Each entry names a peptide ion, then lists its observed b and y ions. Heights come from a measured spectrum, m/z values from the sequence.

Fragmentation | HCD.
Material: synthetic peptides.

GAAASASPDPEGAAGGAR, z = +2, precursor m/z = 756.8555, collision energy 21
175.119	2	y1
200.103	6	b3
246.156	1	y2
271.140	10	b4
303.178	2	y3
358.172	15	b5
360.199	4	y4
393.199	1	y9++
429.209	24	b6
431.236	4	y5
499.239	9	y11++
502.273	1	y6
516.241	43	b7
542.755	8	y12++
559.295	4	y7
578.273	1	y13++
613.294	1	b8
621.789	8	y14++
657.308	9	y15++
692.826	6	y16++
728.321	7	b9
785.390	19	y9
900.417	4	y10
954.416	2	b11
997.470	100	y11
1011.438	1	b12
1082.475	3	b13
1084.502	48	y12
1153.512	2	b14
1155.539	15	y13
1210.533	1	b15
1242.571	14	y14
1313.608	1	y15
1338.592	2	b17

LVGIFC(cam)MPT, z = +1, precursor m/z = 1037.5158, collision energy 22
217.118	7	y2
270.181	1	b3
348.159	3	y3
383.265	2	b4
508.189	9	y4
530.334	5	b5
655.258	9	y5
690.364	17	b6
768.342	1	y6
821.405	100	b7
825.363	7	y7
918.458	5	b8
924.432	1	y8

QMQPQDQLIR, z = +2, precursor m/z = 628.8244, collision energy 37
175.119	29	y1
260.106	14	b2
288.203	4	y2
388.165	3	b3
401.287	8	y3
435.246	4	y7++
529.346	25	y4
644.373	16	y5
772.431	14	y6
869.484	100	y7
997.543	15	y8

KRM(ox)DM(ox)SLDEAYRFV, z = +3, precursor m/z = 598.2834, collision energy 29
118.086	15	y1
265.155	8	y2
274.136	9	b4++
285.203	2	b2
347.654	6	b5++
391.170	12	b6++
392.703	7	y6++
421.256	12	y3
447.712	31	b7++
505.226	50	b8++
547.266	22	b4
569.747	16	b9++
584.319	51	y4
605.266	10	b10++
623.792	5	y10++
655.356	62	y5
694.301	5	b5
764.848	3	b12++
781.333	4	b6
784.399	56	y6
832.874	4	y13++
894.417	3	b7
899.426	100	y7
1012.510	12	y8
1099.542	4	y9